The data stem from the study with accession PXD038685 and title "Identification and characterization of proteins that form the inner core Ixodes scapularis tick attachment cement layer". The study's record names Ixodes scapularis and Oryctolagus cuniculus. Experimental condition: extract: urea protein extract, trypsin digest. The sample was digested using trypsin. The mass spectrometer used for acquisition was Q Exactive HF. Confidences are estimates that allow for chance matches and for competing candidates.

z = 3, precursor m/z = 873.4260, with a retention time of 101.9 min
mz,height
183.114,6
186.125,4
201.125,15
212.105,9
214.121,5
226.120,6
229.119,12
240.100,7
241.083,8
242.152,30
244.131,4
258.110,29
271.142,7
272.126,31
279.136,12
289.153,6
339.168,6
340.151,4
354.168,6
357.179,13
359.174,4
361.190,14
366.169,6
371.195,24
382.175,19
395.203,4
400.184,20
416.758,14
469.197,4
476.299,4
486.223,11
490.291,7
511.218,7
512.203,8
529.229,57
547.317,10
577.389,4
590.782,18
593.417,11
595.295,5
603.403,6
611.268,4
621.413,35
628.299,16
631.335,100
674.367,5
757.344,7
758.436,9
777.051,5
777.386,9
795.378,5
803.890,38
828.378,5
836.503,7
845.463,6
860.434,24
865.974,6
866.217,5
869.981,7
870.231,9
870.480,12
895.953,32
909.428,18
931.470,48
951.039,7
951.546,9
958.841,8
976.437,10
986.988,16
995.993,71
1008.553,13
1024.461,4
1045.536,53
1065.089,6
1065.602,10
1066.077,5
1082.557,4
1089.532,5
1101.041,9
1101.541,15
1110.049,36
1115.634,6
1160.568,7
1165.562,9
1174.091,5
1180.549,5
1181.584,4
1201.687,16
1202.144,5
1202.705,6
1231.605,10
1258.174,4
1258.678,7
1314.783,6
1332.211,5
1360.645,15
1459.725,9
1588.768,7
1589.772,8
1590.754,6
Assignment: (+43.01)-DLQEVEAALPITDRDYDHVYGR [65%]; none of these [35%]
Observed mass: 2617.256 Da
Assignments: y5 (631.335) | y17^2+ (995.993) | b4 (529.229) | y18^2+ (1045.536) | y16^2+ (931.470) | y13^2+ (803.890) | y19^2+ (1110.049) | y15^2+ (895.953) | b2 (272.126) | internal LQ (242.152) | internal QE (258.110) | internal LQE (371.195) | y14^2+ (860.434) | b3 (400.184) | b3-H2O (382.175) | y7 (909.428) | y9^2+ (590.782) | y17-H2O^2+ (986.988) | b5 (628.299) | internal EV-CO (201.125) | y19-NH3^2+ (1101.541) | internal QEV (357.179) | internal EV (229.119) | internal QEVE (486.223) | y19-H2O^2+ (1101.041) | y20-NH3^2+ (1165.562) | y13-H2O isotope (1589.772) | b4-NH3 (512.203) | internal QE-H2O (240.100) | b6 (757.344) | y13-H2O (1588.768) | b4-H2O (511.218) | internal QEV-H2O (339.168) | b7 (828.378) | y13-NH3^2+ (795.378) | y9 (1180.549) | b5-NH3 (611.268) | y8 (1024.461) | y3 (395.203) | a2 (244.131)